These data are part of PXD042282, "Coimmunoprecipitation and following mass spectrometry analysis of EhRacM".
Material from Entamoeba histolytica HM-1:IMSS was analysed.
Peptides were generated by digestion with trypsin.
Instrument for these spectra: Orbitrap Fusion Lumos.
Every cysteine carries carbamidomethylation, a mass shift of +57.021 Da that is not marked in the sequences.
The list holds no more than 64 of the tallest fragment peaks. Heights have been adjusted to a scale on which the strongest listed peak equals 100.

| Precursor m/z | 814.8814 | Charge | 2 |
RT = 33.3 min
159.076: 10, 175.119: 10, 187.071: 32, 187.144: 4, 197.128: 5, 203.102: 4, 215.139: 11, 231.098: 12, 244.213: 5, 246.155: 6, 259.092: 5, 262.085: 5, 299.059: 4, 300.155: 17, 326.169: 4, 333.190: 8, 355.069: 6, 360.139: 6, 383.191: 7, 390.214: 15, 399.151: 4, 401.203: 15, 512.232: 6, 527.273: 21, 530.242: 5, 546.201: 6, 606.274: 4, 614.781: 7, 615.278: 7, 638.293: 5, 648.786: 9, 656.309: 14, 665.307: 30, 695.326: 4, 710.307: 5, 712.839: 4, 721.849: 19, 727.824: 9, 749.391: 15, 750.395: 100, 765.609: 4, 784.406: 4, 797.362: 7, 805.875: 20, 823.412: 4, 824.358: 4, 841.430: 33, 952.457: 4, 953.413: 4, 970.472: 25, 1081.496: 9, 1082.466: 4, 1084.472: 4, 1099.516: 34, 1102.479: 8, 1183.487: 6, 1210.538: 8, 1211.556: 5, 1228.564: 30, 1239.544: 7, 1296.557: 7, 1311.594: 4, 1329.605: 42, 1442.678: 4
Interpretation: GEITEEEGKEHGWK
Estimated probability: 99%
Alternatives: n/a
Monoisotopic mass: 1627.7478 Da; Precursor mass error: +0.3 ppm; Intensity explained: 72%; Bond coverage: 11 of 13; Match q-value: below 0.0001; From protein: Nitrogen fixation protein NifU (EHI_049620, A0A8U0WQ51); Protein positions: 30-43; Neutral mass: 1627.748 Da; Residues whose order the peaks leave open: G1-E2, W13-K14
What each peak is: a2 159.076, b2 187.071, int. IT-CO 187.144, int. IT-H2O 197.128, int. TE-CO 203.102, int. IT 215.139, int. TE 231.098, int. EE 259.092, b3 300.155, y2 333.190, int. TEE 360.139, b4-H2O 383.191, y3 390.214, b4 401.203, b5-H2O 512.232, y4 527.273, b5 530.242, y10-NH3^2 606.274, y10^2 614.781, y10^2+i 615.278, y5-H2O 638.293, b12^2 648.786, y5 656.309, y11^2 665.307, y12-H2O^2 712.839, y12^2 721.849, y6 784.406, precursor-H2O^2 805.875, y7-H2O 823.412, y7 841.430, y8-H2O 952.457, y8 970.472, y9-H2O 1081.496, b10-H2O 1084.472, y9 1099.516, b10 1102.479, y10-H2O 1210.538, a11 1211.556, y10 1228.564, b11 1239.544, b12 1296.557, y11-H2O 1311.594, y11 1329.605, y12 1442.678